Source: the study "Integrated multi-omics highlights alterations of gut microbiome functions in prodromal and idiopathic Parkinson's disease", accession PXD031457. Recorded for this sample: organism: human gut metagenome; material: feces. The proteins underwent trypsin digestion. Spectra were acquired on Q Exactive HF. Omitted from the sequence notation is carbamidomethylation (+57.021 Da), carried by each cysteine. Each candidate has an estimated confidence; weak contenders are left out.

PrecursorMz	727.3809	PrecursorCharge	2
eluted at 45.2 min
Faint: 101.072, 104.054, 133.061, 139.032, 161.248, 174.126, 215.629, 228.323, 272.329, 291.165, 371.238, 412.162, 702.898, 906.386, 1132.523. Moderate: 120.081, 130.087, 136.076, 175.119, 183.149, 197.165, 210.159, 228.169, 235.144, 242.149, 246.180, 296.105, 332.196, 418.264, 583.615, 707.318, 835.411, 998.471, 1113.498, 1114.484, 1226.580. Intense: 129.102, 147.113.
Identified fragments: 147.113 is y1 +K | 246.180 is y2 +V | 418.264 is y4 +TA | 835.411 is y8 | 998.471 is y9 +Y | 1113.498 is y10 +D | 1226.580 is y11 +L | 228.169 is b2 +KV | 129.102 is y1-18 | 130.087 is y1-17 | 210.159 is b2-18 | 136.076 is Imm-Y | 1114.484 is y10 M+1
Putative peptide: KVLDYNTSDTAVK
Match confidence: confident, 99%
PTMs: none
Formula: C63H104N16O23
Monoisotopic mass: 1452.7460 Da
Cleavages seen: 7 of 12
Order taken from the database: K1-V2, N6-D9, T10-A11